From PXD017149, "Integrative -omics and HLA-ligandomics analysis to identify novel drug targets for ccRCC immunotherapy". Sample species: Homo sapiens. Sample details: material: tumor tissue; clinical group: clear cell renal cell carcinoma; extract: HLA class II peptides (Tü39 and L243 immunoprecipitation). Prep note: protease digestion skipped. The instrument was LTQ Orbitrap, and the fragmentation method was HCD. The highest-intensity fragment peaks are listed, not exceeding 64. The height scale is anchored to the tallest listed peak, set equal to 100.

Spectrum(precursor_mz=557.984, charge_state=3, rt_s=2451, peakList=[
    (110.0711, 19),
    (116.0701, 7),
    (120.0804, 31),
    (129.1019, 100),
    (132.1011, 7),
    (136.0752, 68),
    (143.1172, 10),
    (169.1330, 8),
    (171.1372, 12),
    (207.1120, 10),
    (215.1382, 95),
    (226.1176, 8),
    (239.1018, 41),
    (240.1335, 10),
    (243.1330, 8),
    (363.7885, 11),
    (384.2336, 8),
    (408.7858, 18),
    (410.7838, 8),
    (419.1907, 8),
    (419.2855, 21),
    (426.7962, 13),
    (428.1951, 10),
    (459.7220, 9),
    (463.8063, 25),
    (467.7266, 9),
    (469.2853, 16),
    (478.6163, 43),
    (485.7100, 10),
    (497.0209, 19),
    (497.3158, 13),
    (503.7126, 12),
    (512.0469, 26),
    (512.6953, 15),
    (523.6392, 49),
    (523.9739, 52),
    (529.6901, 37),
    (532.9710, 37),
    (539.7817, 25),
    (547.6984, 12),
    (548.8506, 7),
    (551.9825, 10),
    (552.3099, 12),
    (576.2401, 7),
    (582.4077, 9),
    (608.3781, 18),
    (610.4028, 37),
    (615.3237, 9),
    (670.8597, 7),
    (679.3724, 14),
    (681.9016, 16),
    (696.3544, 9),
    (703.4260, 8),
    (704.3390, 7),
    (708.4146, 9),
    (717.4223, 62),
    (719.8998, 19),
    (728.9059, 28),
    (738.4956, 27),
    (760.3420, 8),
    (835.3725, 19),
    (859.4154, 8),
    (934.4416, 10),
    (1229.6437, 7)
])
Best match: INRIIKVMKHEAYG [0.99]
Calculated monoisotopic mass: 1670.9290 Da
Matched intensity: 33%
Protein match: Collagen alpha-2(VI) chain (COL6A2, P12110)
Protein positions: 231-244
Organism: Homo sapiens
Residues whose order the peaks leave open: I1-R3, H10-E11, Y13-G14
Peak annotations:
mz,ion
110.0711,imm. H
136.0752,imm. Y
239.1018,y2
384.2336,b3
419.2855,b7++
467.7266,y8++
497.3158,b4
548.8506,b9++
551.9825,parent-H2O+++
552.3099,parent-NH3+++
576.2401,y5
582.4077,a5
608.3781,b10-H2O++
610.4028,b5
681.9016,b11++
704.3390,y6
708.4146,b12-H2O++
717.4223,b12++
738.4956,b6
835.3725,y7
934.4416,y8